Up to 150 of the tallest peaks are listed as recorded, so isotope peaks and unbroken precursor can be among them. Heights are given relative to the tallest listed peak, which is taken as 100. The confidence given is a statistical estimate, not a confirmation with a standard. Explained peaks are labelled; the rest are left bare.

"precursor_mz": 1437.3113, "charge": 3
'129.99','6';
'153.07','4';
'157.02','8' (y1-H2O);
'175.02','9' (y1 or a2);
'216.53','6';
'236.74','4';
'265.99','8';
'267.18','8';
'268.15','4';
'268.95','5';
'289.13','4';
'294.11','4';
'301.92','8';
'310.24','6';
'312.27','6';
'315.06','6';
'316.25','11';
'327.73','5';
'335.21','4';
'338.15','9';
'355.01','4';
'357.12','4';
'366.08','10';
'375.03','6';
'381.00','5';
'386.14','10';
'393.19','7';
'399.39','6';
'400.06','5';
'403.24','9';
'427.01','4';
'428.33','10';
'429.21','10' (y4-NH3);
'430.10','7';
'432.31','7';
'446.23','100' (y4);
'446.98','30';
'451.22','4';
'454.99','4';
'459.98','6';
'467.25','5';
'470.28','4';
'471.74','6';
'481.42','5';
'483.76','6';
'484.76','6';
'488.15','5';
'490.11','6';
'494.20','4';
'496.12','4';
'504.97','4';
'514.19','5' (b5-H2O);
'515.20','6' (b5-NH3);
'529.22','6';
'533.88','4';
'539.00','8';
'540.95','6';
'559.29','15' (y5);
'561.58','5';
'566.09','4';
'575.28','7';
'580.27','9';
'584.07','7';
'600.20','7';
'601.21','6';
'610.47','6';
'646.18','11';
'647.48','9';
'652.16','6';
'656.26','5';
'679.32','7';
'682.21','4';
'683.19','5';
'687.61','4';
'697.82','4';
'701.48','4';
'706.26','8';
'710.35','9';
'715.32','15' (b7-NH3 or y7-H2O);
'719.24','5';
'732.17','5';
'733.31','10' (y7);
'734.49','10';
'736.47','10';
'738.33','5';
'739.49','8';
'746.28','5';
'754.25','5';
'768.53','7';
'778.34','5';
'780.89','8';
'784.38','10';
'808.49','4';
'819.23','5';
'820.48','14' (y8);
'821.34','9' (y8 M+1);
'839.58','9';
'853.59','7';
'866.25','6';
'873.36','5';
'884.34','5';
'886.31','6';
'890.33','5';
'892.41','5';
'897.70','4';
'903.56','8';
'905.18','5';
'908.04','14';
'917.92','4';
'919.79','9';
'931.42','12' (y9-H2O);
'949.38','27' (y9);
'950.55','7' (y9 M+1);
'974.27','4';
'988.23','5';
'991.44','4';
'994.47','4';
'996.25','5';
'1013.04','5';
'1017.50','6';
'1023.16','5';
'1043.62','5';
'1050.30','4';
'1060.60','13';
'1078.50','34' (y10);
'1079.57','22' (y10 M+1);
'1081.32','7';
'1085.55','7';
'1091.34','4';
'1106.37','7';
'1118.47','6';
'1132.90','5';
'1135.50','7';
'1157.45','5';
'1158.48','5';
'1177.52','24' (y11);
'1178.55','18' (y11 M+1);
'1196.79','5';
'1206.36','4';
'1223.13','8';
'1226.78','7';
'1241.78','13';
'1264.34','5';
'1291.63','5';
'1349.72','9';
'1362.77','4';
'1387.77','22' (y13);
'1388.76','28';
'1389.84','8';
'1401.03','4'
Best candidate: SDSQNSLSTIGEFS[+79.9663]PSSSEWTNESPSTPIVEESSSIPSSR, probability 35%; alternatively SDSQNSLSTIGEFSPSSSEWTNES[+79.9663]PSTPIVEESSSIPSSR, probability 10%; alternatively SDSQNS[+79.9663]LSTIGEFSPSSSEWTNESPSTPIVEESSSIPSSR, probability 10%; alternatively SDSQNSLSTIGEFSPSSSEWTNESPST[+79.9663]PIVEESSSIPSSR, probability 10%
Measured neutral mass: 4308.912 Da

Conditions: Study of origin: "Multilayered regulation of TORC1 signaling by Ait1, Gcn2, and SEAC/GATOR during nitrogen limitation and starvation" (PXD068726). The sample material stems from Saccharomyces cerevisiae. enzyme=trypsin. What were the spectra measured on? Orbitrap Fusion Lumos. MS2 resolution: low (0.5 m/z tolerance).